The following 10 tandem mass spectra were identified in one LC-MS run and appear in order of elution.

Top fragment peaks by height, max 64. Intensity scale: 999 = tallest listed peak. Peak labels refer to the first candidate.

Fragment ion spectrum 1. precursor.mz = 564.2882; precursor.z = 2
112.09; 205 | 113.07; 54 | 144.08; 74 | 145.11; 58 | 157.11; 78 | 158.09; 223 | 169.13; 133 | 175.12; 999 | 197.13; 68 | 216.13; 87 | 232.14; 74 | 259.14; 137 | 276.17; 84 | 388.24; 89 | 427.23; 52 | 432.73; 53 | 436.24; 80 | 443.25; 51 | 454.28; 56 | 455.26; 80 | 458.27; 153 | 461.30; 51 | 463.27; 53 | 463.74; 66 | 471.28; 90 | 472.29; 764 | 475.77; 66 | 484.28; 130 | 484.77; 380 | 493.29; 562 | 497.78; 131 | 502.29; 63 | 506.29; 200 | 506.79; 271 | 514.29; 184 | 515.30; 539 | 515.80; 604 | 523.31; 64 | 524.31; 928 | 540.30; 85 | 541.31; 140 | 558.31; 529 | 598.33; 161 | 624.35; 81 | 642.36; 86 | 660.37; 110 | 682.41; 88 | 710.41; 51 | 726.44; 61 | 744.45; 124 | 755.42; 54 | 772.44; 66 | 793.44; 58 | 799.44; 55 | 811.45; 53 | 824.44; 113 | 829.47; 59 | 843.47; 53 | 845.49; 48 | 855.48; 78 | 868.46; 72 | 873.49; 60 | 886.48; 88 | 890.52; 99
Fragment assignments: 175.12 = y1; 276.17 = y2; 472.29 = y4; 232.14 = b1; 388.24 = b2; 157.11 = y1-H2O; 158.09 = y1-NH3; 259.14 = y2-NH3; 454.28 = y4-H2O; 455.26 = y4-NH3; 541.31 = y5-H3PO4; 642.36 = y6-H3PO4; 471.28 = b3-H2O; 558.31 = b4-H3PO4; 855.48 = b7-H3PO4; 461.30 = a3; 515.30 = precursor-H3PO4^2; 112.09 = immonium R-NH3; 145.11 = whole tag
Leading candidate: [iTRAQ4plex]-SRTS[Phospho]PVTR (near certain)
Formula: C40[13C]3H79N15[15N]O17P
Matched intensity: 41%
Backbone bonds with an ion: 5 of 7
Residues the ladder does not order: T3-S4, P5-V6

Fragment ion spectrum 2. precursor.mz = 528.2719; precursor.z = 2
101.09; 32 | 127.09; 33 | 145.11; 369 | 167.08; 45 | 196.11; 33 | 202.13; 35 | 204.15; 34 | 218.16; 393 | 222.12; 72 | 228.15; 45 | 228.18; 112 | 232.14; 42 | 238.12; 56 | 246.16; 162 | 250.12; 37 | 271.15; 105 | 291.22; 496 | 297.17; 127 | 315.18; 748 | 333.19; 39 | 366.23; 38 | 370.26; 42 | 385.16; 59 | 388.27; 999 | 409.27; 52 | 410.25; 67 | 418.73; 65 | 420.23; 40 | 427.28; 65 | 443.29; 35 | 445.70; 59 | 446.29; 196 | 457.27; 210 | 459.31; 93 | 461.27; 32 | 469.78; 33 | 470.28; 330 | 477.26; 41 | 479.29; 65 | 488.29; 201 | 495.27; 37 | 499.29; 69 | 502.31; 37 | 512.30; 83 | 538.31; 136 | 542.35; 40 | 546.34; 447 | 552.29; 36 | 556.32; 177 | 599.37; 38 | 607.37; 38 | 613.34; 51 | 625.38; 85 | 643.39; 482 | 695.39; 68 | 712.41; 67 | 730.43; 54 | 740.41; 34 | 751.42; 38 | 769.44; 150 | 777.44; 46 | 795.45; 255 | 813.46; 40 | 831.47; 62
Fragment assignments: 291.22 = y1; 388.27 = y2; 546.34 = y4; 643.39 = y5; 246.16 = b1; 370.26 = y2-H2O; 427.28 = y3-H2O; 625.38 = y5-H2O; 712.41 = y6-H3PO4; 315.18 = b2-H3PO4; 218.16 = a1; 385.16 = a2; 479.29 = precursor-H3PO4^2; 145.11 = whole tag
Leading candidate: [iTRAQ4plex]-TS[Phospho]PTGPK[iTRAQ4plex] (very likely)
Formula: C37[13C]6H75N10[15N]2O16P
Matched intensity: 54%
Backbone bonds with an ion: 5 of 6
Residues the ladder does not order: T4-G5

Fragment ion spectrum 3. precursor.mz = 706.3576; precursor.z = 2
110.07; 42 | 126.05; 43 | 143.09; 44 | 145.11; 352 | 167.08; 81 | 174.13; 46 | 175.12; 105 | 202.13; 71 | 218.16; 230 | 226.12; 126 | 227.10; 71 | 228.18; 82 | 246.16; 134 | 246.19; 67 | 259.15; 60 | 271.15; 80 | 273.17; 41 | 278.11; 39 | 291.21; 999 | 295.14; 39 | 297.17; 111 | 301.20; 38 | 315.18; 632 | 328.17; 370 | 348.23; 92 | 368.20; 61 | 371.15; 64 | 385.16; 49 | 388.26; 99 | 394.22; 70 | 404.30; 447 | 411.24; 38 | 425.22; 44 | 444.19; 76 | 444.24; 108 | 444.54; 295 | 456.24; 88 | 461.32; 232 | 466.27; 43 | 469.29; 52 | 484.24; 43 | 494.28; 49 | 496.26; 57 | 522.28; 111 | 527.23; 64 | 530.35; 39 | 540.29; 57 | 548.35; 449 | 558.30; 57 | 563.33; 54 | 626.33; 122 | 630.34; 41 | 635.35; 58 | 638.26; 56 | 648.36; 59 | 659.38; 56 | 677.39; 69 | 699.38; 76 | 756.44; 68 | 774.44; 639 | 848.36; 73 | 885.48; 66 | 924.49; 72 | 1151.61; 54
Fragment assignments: 291.21 = y1; 404.30 = y2; 461.32 = y3; 548.35 = y4; 677.39 = y5; 774.44 = y6; 246.16 = b1; 638.26 = b4; 659.38 = y5-H2O; 756.44 = y6-H2O; 885.48 = y7-NH3; 315.18 = b2-H3PO4; 540.29 = b4-H3PO4; 218.16 = a1; 385.16 = a2; 226.12 = int(PQ); 227.10 = int(PE); 371.15 = int(PESG); 484.24 = int(PESGI); 145.11 = whole tag
Leading candidate: [iTRAQ4plex]-TS[Phospho]PQPESGIK[iTRAQ4plex] (near certain)
Formula: C52[13C]6H99N14[15N]2O22P
Matched intensity: 59%
Backbone bonds with an ion: 7 of 9
Residues the ladder does not order: S2-Q4

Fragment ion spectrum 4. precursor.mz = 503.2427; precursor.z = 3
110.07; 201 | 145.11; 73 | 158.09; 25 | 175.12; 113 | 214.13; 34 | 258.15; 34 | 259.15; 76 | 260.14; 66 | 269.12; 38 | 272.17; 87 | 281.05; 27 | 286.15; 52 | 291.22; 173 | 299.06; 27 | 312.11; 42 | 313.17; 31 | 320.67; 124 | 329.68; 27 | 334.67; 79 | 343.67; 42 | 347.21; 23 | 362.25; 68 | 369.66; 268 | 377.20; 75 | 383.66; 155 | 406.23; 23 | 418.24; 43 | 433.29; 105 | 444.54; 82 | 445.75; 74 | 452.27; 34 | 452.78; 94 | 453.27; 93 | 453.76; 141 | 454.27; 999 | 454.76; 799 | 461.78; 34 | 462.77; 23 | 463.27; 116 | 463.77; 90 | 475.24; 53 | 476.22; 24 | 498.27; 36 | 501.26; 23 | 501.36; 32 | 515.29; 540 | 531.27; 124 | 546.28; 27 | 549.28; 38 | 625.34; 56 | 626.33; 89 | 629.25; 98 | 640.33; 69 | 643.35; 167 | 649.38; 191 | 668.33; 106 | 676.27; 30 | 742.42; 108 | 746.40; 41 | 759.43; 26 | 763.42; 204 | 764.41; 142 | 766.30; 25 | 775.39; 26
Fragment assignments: 175.12 = y1; 347.21 = y3; 418.24 = y4; 515.29 = y5; 258.15 = y5^2; 643.35 = y6; 742.42 = y7; 312.11 = b1; 629.25 = b4; 766.30 = b5; 383.66 = b5^2; 158.09 = y1-NH3; 498.27 = y5-NH3; 625.34 = y6-H2O; 626.33 = y6-NH3; 313.17 = y6-H2O^2; 377.20 = b2-H3PO4; 531.27 = b4-H3PO4; 668.33 = b5-H3PO4; 334.67 = b5-H3PO4^2; 110.07 = immonium H
Leading candidate: [iTRAQ4plex]-S[Phospho]YPGHVQPATAR (near certain)
Formula: C60[13C]3H99N19[15N]O21P
Matched intensity: 31%
Backbone bonds with an ion: 8 of 11
Residues the ladder does not order: Y2-G4, T10-A11

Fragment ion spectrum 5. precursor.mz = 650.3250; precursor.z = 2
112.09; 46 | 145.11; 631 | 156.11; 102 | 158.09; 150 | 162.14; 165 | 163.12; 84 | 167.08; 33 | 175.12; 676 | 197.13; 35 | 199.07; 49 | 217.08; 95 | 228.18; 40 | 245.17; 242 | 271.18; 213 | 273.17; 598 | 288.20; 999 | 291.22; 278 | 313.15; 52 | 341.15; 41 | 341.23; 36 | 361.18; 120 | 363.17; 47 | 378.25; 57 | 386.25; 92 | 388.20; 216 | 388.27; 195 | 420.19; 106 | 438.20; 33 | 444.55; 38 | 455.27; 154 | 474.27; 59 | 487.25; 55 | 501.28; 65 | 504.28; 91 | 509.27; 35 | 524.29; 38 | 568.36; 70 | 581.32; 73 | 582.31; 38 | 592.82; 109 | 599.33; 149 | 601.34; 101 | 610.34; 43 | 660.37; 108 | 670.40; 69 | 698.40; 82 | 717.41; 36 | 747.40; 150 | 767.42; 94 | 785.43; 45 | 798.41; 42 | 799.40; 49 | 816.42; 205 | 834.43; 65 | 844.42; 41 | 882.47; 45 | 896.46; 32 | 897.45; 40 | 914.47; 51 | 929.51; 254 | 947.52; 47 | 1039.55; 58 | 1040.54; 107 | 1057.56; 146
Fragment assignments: 175.12 = y1; 288.20 = y2; 504.28 = y4; 660.37 = y6; 747.40 = y7; 273.17 = b1; 386.25 = b2; 158.09 = y1-NH3; 271.18 = y2-NH3; 487.25 = y4-NH3; 816.42 = y8-H3PO4; 929.51 = y9-H3PO4; 455.27 = b3-H3PO4; 599.33 = b5-H3PO4; 698.40 = b6-H3PO4; 785.43 = b7-H3PO4; 914.47 = b8-H3PO4; 245.17 = a1; 601.34 = precursor-H3PO4^2; 199.07 = int(SE-H2O); 217.08 = int(SE); 112.09 = immonium R-NH3; 145.11 = whole tag
Leading candidate: [iTRAQ4plex]-QLS[Phospho]SGVSEIR (near certain)
Formula: C48[13C]3H91N15[15N]O21P
Matched intensity: 63%
Backbone bonds with an ion: 7 of 9
Residues the ladder does not order: G5-V6, S7-E8

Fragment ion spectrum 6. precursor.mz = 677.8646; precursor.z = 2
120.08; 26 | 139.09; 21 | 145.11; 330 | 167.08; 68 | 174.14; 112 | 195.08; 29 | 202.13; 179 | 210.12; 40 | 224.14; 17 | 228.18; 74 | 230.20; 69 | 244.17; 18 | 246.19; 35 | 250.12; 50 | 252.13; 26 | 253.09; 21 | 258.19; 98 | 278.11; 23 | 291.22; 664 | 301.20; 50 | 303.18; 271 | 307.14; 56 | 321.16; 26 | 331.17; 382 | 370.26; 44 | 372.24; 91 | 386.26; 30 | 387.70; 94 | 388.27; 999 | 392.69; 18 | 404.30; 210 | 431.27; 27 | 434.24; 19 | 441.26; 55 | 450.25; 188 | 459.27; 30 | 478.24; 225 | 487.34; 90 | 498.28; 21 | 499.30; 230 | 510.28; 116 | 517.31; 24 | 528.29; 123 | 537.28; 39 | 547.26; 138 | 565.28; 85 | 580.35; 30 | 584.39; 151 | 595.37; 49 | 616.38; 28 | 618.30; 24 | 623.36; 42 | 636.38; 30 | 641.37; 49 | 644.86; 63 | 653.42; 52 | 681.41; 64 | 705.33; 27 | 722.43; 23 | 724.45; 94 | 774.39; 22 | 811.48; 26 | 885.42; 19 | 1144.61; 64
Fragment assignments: 291.22 = y1; 388.27 = y2; 517.31 = y3; 616.38 = y4; 258.19 = b1; 372.24 = b2; 459.27 = b3; 370.26 = y2-H2O; 499.30 = y3-H2O; 441.26 = b3-H2O; 528.29 = b4-H3PO4; 641.37 = b5-H3PO4; 230.20 = a1; 431.27 = a3; 145.11 = whole tag
Leading candidate: [iTRAQ4plex]-LNSS[Phospho]IVEPK[iTRAQ4plex] (very likely) / [iTRAQ4plex]-LNS[Phospho]SIVEPK[iTRAQ4plex] (long shot)
Same sequence; the site is what is uncertain.
Formula: C51[13C]6H100N13[15N]2O20P
Matched intensity: 44%
Backbone bonds with an ion: 7 of 8
Residues the ladder does not order: S4-I5

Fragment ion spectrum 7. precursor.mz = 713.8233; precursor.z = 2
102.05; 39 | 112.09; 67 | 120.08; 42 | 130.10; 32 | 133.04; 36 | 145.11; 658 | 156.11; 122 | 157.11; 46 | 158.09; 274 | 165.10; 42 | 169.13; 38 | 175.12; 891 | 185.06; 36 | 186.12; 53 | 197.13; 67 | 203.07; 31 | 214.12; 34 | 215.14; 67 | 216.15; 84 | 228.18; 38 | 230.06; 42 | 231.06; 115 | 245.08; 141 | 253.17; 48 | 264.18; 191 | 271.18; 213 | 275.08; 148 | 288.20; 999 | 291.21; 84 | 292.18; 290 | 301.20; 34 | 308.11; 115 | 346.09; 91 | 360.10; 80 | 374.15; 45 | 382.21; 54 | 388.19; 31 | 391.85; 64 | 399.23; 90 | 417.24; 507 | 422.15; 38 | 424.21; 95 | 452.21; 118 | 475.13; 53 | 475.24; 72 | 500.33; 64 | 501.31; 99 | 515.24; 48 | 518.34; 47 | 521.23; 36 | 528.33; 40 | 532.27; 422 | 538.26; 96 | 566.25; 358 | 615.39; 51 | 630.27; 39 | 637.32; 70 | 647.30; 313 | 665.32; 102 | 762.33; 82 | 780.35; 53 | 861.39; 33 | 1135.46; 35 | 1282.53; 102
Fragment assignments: 175.12 = y1; 288.20 = y2; 417.24 = y3; 532.27 = y4; 647.30 = y5; 762.33 = y6; 861.39 = y7; 1135.46 = y9; 292.18 = b1; 452.21 = b2; 566.25 = b3; 665.32 = b4; 780.35 = b5; 157.11 = y1-H2O; 158.09 = y1-NH3; 271.18 = y2-NH3; 399.23 = y3-H2O; 515.24 = y4-NH3; 630.27 = y5-NH3; 264.18 = a1; 424.21 = a2; 538.26 = a3; 637.32 = a4; 186.12 = int(NV-CO); 203.07 = int(DD-CO); 214.12 = int(NV); 231.06 = int(DD); 245.08 = int(DE); 275.08 = int(C[Carbamidomethyl]N); 346.09 = int(DDD); 360.10 = int(DDE); 374.15 = int(C[Carbamidomethyl]NV); 475.13 = int(DDDE); 102.05 = immonium E; 112.09 = immonium R-NH3; 120.08 = immonium F; 133.04 = immonium C(cam); 145.11 = whole tag
Leading candidate: [iTRAQ4plex]-FC[Carbamidomethyl]NVDDDELR (near certain)
Formula: C56[13C]3H91N16[15N]O22S
Matched intensity: 82%
Backbone bonds with an ion: 9 of 9
Residues the ladder does not order: none

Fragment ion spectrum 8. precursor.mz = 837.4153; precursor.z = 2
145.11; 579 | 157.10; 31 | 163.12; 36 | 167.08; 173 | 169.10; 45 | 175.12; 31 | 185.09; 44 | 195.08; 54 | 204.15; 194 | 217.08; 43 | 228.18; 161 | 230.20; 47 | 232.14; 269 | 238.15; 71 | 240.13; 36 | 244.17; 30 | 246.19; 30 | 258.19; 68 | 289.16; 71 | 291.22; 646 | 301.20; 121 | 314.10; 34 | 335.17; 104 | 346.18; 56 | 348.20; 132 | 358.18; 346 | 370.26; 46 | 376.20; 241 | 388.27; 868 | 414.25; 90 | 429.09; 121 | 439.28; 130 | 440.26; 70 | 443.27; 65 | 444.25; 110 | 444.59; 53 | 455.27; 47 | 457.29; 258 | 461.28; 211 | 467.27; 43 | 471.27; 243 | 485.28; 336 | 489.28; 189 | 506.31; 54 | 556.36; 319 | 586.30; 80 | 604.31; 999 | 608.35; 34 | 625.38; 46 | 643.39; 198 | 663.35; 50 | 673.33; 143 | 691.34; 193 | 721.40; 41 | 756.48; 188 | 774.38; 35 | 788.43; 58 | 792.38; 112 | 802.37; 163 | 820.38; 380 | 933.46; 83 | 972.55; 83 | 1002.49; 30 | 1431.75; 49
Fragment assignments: 291.22 = y1; 388.27 = y2; 232.14 = b1; 289.16 = b2; 376.20 = b3; 489.28 = b4; 604.31 = b5; 691.34 = b6; 820.38 = b7; 933.46 = b8; 370.26 = y2-H2O; 457.29 = y3-H3PO4; 556.36 = y4-H3PO4; 643.39 = y5-H3PO4; 756.48 = y6-H3PO4; 972.55 = y8-H3PO4; 358.18 = b3-H2O; 471.27 = b4-H2O; 586.30 = b5-H2O; 673.33 = b6-H2O; 802.37 = b7-H2O; 1002.49 = b9-H2O; 204.15 = a1; 348.20 = a3; 461.28 = a4; 663.35 = a6; 792.38 = a7; 788.43 = precursor-H3PO4^2; 217.08 = int(SE); 145.11 = whole tag
Leading candidate: [iTRAQ4plex]-SGSLDSELSVS[Phospho]PK[iTRAQ4plex] (near certain)
Formula: C62[13C]6H117N16[15N]2O28P
Matched intensity: 75%
Backbone bonds with an ion: 10 of 12
Residues the ladder does not order: S9-S11

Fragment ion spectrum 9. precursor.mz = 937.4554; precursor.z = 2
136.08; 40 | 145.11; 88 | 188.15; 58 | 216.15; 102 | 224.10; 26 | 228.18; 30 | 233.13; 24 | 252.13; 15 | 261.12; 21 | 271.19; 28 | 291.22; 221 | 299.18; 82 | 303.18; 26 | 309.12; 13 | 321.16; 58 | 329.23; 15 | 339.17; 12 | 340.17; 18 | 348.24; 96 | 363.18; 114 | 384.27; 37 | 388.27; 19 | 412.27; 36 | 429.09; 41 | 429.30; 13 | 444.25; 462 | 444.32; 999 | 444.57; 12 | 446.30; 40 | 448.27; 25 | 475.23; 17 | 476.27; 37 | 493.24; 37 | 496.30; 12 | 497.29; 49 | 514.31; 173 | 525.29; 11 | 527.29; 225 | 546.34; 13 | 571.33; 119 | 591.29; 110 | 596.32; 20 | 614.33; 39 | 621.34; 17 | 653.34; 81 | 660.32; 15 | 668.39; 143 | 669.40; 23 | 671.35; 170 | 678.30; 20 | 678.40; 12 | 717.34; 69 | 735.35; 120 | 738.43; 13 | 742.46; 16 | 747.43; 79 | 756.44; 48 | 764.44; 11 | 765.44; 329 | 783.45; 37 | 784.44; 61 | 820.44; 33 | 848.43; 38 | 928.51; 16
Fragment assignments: 291.22 = y1; 348.24 = y2; 216.15 = b1; 363.18 = b2; 476.27 = b3; 591.29 = b4; 735.35 = b6; 848.43 = b7; 514.31 = y4-H3PO4; 571.33 = y5-H3PO4; 668.39 = y6-H3PO4; 765.44 = y7-H3PO4; 928.51 = y8-H3PO4; 299.18 = b2-CH4SO; 412.27 = b3-CH4SO; 527.29 = b4-CH4SO; 614.33 = b5-CH4SO; 660.32 = b5-H2O; 671.35 = b6-CH4SO; 717.34 = b6-H2O; 784.44 = b7-CH4SO; 188.15 = a1; 448.27 = a3; 820.44 = a7; 252.13 = int(PPG); 136.08 = immonium Y; 145.11 = whole tag
Leading candidate: [iTRAQ4plex]-AM[Oxidation]LDSGIYPPGS[Phospho]PGK[iTRAQ4plex] (near certain)
Formula: C74[13C]6H129N18[15N]2O27PS
Matched intensity: 52%
Backbone bonds with an ion: 8 of 14
Residues the ladder does not order: S5-G6, Y8-P13

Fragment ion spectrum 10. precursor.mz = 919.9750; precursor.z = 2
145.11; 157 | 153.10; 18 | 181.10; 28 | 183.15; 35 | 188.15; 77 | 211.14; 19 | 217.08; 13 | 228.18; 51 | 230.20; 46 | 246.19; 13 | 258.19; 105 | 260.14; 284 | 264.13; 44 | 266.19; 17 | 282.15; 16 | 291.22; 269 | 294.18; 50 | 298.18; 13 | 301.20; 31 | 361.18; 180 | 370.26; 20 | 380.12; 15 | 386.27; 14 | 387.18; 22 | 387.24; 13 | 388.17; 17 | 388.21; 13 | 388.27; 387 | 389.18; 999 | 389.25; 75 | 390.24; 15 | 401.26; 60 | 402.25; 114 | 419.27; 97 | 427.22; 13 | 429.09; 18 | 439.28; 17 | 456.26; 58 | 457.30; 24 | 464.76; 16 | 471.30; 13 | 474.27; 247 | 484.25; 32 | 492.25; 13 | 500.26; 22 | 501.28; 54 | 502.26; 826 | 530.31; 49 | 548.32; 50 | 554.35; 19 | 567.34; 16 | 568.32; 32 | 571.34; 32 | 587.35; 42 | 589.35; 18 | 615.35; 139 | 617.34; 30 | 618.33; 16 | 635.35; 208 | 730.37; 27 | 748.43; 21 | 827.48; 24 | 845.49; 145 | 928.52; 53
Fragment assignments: 291.22 = y1; 419.27 = y2; 548.32 = y3; 635.35 = y4; 748.43 = y5; 845.49 = y6; 260.14 = b1; 389.18 = b2; 502.26 = b3; 615.35 = b4; 401.26 = y2-H2O; 402.25 = y2-NH3; 530.31 = y3-H2O; 617.34 = y4-H2O; 618.33 = y4-NH3; 827.48 = y6-H2O; 928.52 = y7-H3PO4; 464.76 = y7-H3PO4^2; 484.25 = b3-H2O; 361.18 = a2; 474.27 = a3; 587.35 = a4; 183.15 = int(LP-CO); 211.14 = int(LP); 217.08 = int(SE); 298.18 = int(PIS); 380.12 = int(PTT[Phospho]); 427.22 = int(PISE); 145.11 = whole tag
Leading candidate: [iTRAQ4plex]-DEILPTT[Phospho]PISEQK[iTRAQ4plex] (near certain)
Formula: C72[13C]6H132N17[15N]2O29P
Matched intensity: 74%
Backbone bonds with an ion: 10 of 12
Residues the ladder does not order: P5-T7

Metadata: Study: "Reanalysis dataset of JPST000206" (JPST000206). Derived from Homo sapiens. Quantitative phosphoproteomics comparing a metastatic clone of the colorectal cancer cell line HCT116 with its non-metastatic parent clone. Experimental condition: strain: HCT116; material: cells; extract: IMAC phosphopeptide enrichment; itraq mix: metastatic clone (116, 117) and non-metastatic parent clone (114, 115). Proteins were digested with trypsin. Instrument | LTQ Orbitrap Velos.